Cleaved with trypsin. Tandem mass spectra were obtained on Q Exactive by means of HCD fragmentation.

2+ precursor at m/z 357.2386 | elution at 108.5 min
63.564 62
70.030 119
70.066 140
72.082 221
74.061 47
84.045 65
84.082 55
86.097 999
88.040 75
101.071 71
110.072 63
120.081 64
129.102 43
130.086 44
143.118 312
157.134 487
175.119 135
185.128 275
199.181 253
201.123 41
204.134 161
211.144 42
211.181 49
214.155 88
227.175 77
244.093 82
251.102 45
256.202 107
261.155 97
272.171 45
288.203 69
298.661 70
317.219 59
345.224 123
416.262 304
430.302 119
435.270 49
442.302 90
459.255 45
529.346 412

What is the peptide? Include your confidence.
1) ALIALGR (90%)

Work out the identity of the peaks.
{"175.119": "y1+", "345.224": "y3+", "416.262": "y4+", "529.346": "y5+", "185.128": "b2+", "157.134": "a2+", "199.181": "int(LI-CO)", "227.175": "int(LI)", "86.097": "imm. L/I"}